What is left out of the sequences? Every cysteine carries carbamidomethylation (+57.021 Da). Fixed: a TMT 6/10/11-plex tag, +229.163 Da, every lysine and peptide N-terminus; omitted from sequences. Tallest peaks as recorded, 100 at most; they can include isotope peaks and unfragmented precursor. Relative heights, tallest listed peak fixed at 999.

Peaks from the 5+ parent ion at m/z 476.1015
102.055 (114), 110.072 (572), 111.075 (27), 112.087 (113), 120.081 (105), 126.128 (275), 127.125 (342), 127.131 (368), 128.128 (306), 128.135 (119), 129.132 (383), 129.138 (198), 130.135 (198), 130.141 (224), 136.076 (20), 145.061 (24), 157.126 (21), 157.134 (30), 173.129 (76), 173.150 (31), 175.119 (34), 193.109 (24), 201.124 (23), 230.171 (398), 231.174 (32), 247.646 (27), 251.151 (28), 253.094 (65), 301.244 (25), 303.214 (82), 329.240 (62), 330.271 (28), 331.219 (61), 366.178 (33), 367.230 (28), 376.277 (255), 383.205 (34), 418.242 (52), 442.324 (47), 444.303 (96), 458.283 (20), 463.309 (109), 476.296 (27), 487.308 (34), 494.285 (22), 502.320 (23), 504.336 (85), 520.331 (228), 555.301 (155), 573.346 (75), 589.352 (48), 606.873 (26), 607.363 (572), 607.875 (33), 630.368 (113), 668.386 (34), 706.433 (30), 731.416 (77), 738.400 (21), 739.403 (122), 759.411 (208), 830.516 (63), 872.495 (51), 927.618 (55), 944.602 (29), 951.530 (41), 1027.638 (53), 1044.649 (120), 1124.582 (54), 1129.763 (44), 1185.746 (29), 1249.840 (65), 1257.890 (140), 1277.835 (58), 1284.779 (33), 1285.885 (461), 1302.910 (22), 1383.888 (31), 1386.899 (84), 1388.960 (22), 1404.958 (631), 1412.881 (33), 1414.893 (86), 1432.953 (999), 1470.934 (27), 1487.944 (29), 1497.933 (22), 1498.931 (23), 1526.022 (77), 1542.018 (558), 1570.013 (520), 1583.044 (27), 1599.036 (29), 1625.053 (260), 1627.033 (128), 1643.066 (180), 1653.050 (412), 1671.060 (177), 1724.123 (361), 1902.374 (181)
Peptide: VLEKKFHTVSGSK
Match confidence: 0.99
Molecular formula: C98[13C]16H190N22[15N]4O27
Theoretical neutral mass: 2375.4712 Da
Precursor error: -0.0 ppm
Explained intensity: 70%
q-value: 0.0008
From protein: Heterogeneous nuclear ribonucleoprotein A/B (HNRNPAB, Q99729)
Location: 211-223
Species: Homo sapiens
Order taken from the database: E3-K5
Matched peaks: 1432.95 is b(6), 1404.96 is a(6), 607.36 is y(4), 110.07 is immonium H, 1542.02 is a(7), 1570.01 is b(7), 1285.89 is b(5), 1653.05 is b(8)-H2O, 230.17 is tag ion, 129.13 is reporter, 127.13 is reporter, 127.13 is reporter, 128.13 is reporter, 126.13 is reporter, 376.28 is y(1), 520.33 is y(3), 130.14 is reporter, 130.14 is reporter, 129.14 is reporter, 1643.07 is a(8), 1671.06 is b(8), 1257.89 is a(5), 128.14 is reporter, 102.06 is immonium E, 463.31 is y(2), 120.08 is immonium F, 173.13 is int TV-CO, 329.24 is b(1), 589.35 is y(4)-H2O, 442.32 is b(2), 487.31 is int EK, 231.17 is tag ion isotope, 706.43 is y(5), 111.08 is immonium H isotope, 301.24 is a(1), 145.06 is int SG, 201.12 is int TV, 502.32 is y(3)-H2O

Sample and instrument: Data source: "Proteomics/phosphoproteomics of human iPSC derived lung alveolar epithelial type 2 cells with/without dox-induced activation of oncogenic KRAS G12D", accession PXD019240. The sample under study is from Homo sapiens. Conditions of this sample: strain: iPSC line with NKX2-1 GFP and SFTPC tdTomato reporters; material: iPSC-derived alveolar epithelial type 2 cells; genotype: doxycycline-inducible KRAS G12D in AAVS1; extract: whole proteome; tmt mix: doxycycline vs vehicle. Digest: trypsin. Mass spectrometer used: Q Exactive HF-X. Note that fragments of known charge are reported as if singly charged.